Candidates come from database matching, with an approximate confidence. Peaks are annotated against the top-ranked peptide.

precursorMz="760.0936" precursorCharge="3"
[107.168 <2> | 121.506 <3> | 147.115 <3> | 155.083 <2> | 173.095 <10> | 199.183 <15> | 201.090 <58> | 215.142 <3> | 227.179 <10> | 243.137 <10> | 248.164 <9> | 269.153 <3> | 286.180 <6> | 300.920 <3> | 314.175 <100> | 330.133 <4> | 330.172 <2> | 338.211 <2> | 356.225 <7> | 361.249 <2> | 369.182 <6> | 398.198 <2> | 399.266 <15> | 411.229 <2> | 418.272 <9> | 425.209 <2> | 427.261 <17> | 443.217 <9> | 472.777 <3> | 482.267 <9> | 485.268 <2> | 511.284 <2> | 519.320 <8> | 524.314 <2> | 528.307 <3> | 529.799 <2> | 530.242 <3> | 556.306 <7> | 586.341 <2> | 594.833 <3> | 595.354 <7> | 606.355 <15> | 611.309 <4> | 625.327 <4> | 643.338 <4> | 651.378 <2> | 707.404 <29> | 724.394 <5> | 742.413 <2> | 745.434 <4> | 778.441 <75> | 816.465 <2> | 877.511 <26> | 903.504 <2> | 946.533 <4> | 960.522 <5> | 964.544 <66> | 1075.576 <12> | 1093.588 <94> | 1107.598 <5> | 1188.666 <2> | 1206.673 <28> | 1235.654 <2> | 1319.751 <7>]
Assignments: y(7) = 745.434, y(8) +A = 816.465, y(9) +S = 903.504, y(10) +G = 960.522, y(11) +F = 1107.598, y(12) +Q = 1235.654, b(9)++ = 472.777, b(11)++ +VQ = 586.341
Assignment: LPGLVAHQQVQFGSAGEGLTIR
Confidence in the match: probable, 90%
Chemical formula: C101H164N30O30; Precursor mass error: +15.8 ppm; Explained intensity: 3%; Bonds covered: 7 of 21; Source protein: 4-hydroxy-tetrahydrodipicolinate reductase (dapB, A0AAW8RC32); Location: 208-229; Order not shown by the fragments: L1-Q9, G16-R22
Likely interfering peptide: AELIESVATSTGLTK [z=2] - y(1) = 147.115, b(2) = 201.090, y(2) = 248.164, b(3) = 314.175, y(3) = 361.249, y(4) = 418.272, b(4) = 427.261, y(5) = 519.320, b(5) = 556.306, y(6) = 606.355, b(6) = 643.338, y(7) = 707.404, b(7) = 742.413, y(8) = 778.441, y(9) = 877.511, y(10) = 964.544, y(11) = 1093.588, y(12) = 1206.673

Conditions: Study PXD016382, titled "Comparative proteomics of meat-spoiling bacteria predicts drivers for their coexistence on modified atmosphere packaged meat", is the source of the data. Recorded for this sample: material: bacterial cells; medium: meat simulation medium; time: exponential growth phase. Digestion enzyme: trypsin. The peptide ions were fragmented by HCD; the mass spectrometer was Q Exactive HF-X.